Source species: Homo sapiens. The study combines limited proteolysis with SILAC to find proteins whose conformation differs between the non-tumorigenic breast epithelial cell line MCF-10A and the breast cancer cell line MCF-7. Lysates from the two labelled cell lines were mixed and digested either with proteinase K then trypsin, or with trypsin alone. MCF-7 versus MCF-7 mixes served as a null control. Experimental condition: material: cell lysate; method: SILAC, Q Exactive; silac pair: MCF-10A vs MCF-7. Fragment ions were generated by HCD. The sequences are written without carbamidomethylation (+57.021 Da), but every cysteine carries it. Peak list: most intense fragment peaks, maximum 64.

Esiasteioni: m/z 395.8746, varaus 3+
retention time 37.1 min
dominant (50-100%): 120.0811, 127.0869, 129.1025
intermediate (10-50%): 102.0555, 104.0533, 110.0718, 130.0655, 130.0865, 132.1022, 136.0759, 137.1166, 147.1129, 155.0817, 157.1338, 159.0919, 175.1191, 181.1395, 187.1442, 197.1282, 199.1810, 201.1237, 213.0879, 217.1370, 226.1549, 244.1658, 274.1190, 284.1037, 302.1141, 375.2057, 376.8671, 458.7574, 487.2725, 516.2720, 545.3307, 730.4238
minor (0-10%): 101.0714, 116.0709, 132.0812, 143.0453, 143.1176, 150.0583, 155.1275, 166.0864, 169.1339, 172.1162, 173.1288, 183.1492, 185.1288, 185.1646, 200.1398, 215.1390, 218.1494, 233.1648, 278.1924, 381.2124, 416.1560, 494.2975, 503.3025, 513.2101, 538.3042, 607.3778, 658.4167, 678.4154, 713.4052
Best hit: GPDWNLKMPK - 0.99
PTMs: none | Organism: Homo sapiens | Residues whose order the peaks leave open: N5-L6
Fragment ions:
104.05: M immonium
127.09: a2+
129.10: y1-H2O+
130.09: y1-NH3+
147.11: y1+
155.08: b2+
159.09: W immonium
226.15: y2-H2O+
244.17: y2+
375.21: y3+
376.87: y9+++
416.16: internal-DWN
458.76: y7++
487.27: internal-NLKM
503.30: y4+
513.21: internal-PDWN
516.27: y8++
713.41: y6-NH3+
730.42: y6+